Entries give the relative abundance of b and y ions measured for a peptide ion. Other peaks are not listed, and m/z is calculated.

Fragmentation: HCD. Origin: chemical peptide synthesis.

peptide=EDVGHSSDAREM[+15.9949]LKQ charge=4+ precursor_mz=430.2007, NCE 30
147.076  858 [y1+]; 245.077  38 [b2+]; 275.171  79 [y2+]; 439.879  320 [y11+++]
446.239  721 [y7++]; 458.886  1000 [y12+++]; 491.909  190 [y13+++]; 503.753  121 [y8++]
524.575  43 [b14+++]; 530.251  130 [y14+++]; 547.269  160 [y9++]; 590.785  580 [y10++]
659.314  50 [y11++]; 664.333  31 [y5+]; 687.825  96 [y12++]

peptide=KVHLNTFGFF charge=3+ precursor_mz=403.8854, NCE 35
166.086  1000 [y1+]; 228.171  7 [b2+]; 296.682  20 [b5++]; 313.155  31 [y2+]
365.230  28 [b3+]; 420.740  23 [b7++]; 449.251  57 [b8++]; 478.314  19 [b4+]
592.357  20 [b5+]; 693.404  34 [b6+]; 840.473  8 [b7+]; 897.494  93 [b8+]

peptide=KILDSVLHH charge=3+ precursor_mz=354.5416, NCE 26
156.077  1000 [y1+]; 203.614  181 [y3++]; 253.148  55 [y4++]; 293.136  230 [y2+]
355.270  68 [b3+]; 406.220  760 [y3+]; 410.719  51 [y7++]; 470.297  137 [b4+]
505.288  109 [y4+]; 557.329  419 [b5+]; 592.320  143 [y5+]; 656.398  92 [b6+]
707.347  119 [y6+]

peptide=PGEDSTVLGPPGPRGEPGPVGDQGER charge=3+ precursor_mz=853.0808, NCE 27
155.081  83 [b2+]; 175.119  57 [y1+]; 284.124  115 [b3+]; 399.151  244 [b4+]
489.242  208 [y4+]; 506.246  37 [y10++]; 587.231  44 [b6+]; 686.299  103 [b7+]
773.878  72 [b16++]; 799.383  140 [b8+]; 822.405  57 [b17++]; 850.916  57 [b18++]
851.419  613 [y17++]; 856.405  85 [b9+]; 879.930  1000 [y18++]; 936.472  673 [y19++]
986.006  338 [y20++]; 1011.485  100 [y10+]; 1035.000  78 [b22++]; 1036.530  206 [y21++]
1080.046  277 [y22++]; 1137.559  187 [y23++]; 1202.080  104 [y24++]; 1230.591  272 [y25++]

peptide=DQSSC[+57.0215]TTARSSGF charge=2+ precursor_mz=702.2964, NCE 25
166.086  68 [y1+]; 223.108  158 [y2+]; 244.093  954 [b2+]; 310.140  56 [y3+]
331.125  267 [b3+]; 397.172  58 [y4+]; 418.157  62 [b4+]; 493.722  43 [y9++]
504.214  15 [b9++]; 547.730  32 [b10++]; 553.273  240 [y5+]; 578.188  35 [b5+]
580.754  128 [y11++]; 591.246  36 [b11++]; 619.757  46 [b12++]; 624.310  264 [y6+]
644.783  25 [y12++]; 679.235  20 [b6+]; 725.358  431 [y7+]; 780.283  19 [b7+]
826.405  529 [y8+]; 986.436  501 [y9+]; 1007.421  119 [b9+]; 1073.468  569 [y10+]
1094.453  75 [b10+]; 1160.500  1000 [y11+]; 1181.485  80 [b11+]; 1238.507  27 [b12+]

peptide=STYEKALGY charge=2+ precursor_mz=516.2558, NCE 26
182.081  244 [y1+]; 189.087  490 [b2+]; 239.103  354 [y2+]; 352.187  24 [y3+]
422.216  370 [y7++]; 423.224  16 [y4+]; 425.719  9 [b8++]; 472.740  91 [y8++]
481.193  32 [b4+]; 551.319  189 [y5+]; 609.288  18 [b5+]; 680.361  430 [y6+]
793.409  213 [b7+]; 843.425  1000 [y7+]; 850.430  129 [b8+]; 944.472  21 [y8+]

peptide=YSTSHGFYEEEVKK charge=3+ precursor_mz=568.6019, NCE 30
147.113  186 [y1+]; 251.103  163 [b2+]; 275.208  121 [y2+]; 316.684  27 [y5++]
374.276  94 [y3+]; 462.737  64 [y7++]; 503.319  68 [y4+]; 536.271  38 [y8++]
564.782  29 [y9++]; 576.241  19 [b5+]; 632.361  127 [y5+]; 633.312  249 [y10++]
676.828  164 [y11++]; 727.352  480 [y12++]; 761.404  137 [y6+]; 770.868  1000 [y13++]
779.346  23 [b13++]; 780.331  77 [b7+]; 924.467  82 [y7+]; 943.394  37 [b8+]
1071.536  35 [y8+]; 1128.557  122 [y9+]; 1201.480  21 [b10+]

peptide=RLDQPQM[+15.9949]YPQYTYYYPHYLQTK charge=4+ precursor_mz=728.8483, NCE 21
147.113  25 [y1+]; 248.160  10 [y2+]; 305.669  25 [b5++]; 369.698  187 [b6++]
376.219  10 [y3+]; 385.219  42 [b3+]; 443.216  670 [b7++]; 513.278  338 [b4+]
524.748  486 [b8++]; 547.265  12 [y12+++]; 573.274  47 [b9++]; 606.806  25 [y9++]
622.302  663 [y14+++]; 637.303  82 [b10++]; 676.656  136 [y15+++]; 688.338  78 [y10++]
718.835  36 [b11++]; 725.668  27 [y16+++]; 738.389  146 [b6+]; 738.862  149 [y11++]
769.359  15 [b12++]; 800.705  114 [y18+++]; 820.393  178 [y12++]; 884.422  83 [y13++]
885.425  232 [b7+]; 932.949  1000 [y14++]; 1014.481  171 [y15++]; 1048.488  208 [b8+]
1087.998  82 [y16++]; 1212.605  30 [y9+]; 1375.668  12 [y10+]

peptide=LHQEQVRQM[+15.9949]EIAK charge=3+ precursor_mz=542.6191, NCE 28
147.113  84 [y1+]; 218.150  61 [y2+]; 251.150  462 [b2+]; 331.234  27 [y3+]
379.209  52 [b3+]; 446.239  12 [y7++]; 446.243  12 [b7++]; 495.774  14 [y8++]
508.251  37 [b4+]; 510.273  11 [b8++]; 559.803  43 [y9++]; 583.790  13 [b9++]
607.312  5 [y5+]; 624.324  145 [y10++]; 636.310  9 [b5+]; 648.312  153 [b10++]
688.354  1000 [y11++]; 704.854  71 [b11++]; 735.371  14 [y6+]; 735.378  14 [b6+]
740.372  94 [b12++]; 756.883  80 [y12++]